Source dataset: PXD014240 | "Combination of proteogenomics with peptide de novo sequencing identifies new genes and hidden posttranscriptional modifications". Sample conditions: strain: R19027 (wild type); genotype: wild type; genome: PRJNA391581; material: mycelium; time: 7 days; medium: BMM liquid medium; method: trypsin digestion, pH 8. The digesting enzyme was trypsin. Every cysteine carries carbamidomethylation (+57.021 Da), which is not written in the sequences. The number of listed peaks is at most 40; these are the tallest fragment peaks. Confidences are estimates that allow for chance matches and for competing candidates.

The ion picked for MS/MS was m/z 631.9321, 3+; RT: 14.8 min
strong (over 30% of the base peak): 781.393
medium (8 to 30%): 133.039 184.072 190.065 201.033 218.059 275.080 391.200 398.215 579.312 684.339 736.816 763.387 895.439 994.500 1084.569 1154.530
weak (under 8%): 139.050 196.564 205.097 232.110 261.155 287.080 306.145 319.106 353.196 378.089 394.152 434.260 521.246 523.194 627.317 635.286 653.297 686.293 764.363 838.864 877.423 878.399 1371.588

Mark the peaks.
ion	m/z
a2	190.07
GF internal	205.10
b2	218.06
y2	261.16
b3	275.08
GFT internal	306.15
TGC internal	319.11
GCC internal	378.09
y7(2+)	391.20
y3	398.22
PGTQH internal	521.25
b5	523.19
y5	627.32
PGTQHN internal	635.29
y6	684.34
y12(2+)	686.29
y13(2+)	736.82
y7-H2O	763.39
y7-NH3	764.36
y7	781.39
y15(2+)	838.86
y8-H2O	877.42
y8-NH3	878.40
y8	895.44
y9	994.50
y10	1154.53
y12	1371.59

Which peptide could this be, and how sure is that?
GCGFTGCCVNPGTQHNK
ID confidence: high

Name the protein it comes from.
Uncharacterized protein (SMACR_03561, A0A8S9A7P5), residues 49 to 65.